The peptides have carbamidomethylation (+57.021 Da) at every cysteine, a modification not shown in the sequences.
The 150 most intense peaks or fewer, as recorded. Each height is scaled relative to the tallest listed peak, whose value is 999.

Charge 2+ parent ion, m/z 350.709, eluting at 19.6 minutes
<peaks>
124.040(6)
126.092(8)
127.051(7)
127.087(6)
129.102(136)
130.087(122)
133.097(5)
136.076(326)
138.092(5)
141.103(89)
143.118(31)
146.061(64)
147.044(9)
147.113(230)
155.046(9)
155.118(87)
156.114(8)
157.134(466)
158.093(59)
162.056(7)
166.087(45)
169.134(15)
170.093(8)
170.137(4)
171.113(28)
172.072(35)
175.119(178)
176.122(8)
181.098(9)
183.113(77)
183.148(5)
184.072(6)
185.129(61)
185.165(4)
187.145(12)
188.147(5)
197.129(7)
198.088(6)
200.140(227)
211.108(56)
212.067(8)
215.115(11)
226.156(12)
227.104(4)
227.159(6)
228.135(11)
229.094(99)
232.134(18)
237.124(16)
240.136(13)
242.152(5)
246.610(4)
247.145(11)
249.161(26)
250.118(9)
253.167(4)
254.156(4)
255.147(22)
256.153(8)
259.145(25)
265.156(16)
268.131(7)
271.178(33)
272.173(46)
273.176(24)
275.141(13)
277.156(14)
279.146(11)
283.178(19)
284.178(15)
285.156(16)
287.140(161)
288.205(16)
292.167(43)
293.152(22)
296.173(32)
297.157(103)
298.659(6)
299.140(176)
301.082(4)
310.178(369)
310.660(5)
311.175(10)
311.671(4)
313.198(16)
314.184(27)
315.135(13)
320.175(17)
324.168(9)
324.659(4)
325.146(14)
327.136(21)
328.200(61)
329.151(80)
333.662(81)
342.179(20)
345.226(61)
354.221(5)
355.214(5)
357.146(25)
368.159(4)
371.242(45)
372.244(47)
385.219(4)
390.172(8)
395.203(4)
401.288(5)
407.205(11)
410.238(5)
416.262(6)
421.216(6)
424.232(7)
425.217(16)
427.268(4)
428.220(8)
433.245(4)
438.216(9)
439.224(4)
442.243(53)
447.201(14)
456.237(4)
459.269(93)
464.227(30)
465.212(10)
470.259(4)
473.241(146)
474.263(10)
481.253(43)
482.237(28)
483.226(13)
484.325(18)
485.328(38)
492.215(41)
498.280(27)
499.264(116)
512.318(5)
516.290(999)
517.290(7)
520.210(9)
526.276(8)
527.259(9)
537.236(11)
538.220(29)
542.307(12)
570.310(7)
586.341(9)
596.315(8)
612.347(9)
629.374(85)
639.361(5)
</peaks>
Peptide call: ALGNGLR
Match confidence: almost certain, 99%
Chemical formula: C29H53N11O9
Calculated monoisotopic mass: 699.4028 Da
Bonds covered: 6 of 6
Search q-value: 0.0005
Stretches of unproven order: none
Fragment annotation:
175.119,y_1
288.205,y_2
345.226,y_3
459.269,y_4
516.290,y_5
629.374,y_6
185.129,b_2
242.152,b_3
158.093,y_1-NH3
271.178,y_2-NH3
328.200,y_3-NH3
442.243,y_4-NH3
499.264,y_5-NH3
612.347,y_6-NH3
395.203,b_5-H2O
157.134,a_2
229.094,internal GNG
285.156,internal LGN
342.179,internal LGNG
176.122,y_1 M+1
517.290,y_5 M+1

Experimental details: Sample source (organism): Mus musculus. Experimental condition: material: liver; extract: carbamyl-lysine peptide immunoenrichment. The protein sample was treated with trypsin for digestion. Instrument = Orbitrap Fusion Lumos; fragmentation = HCD.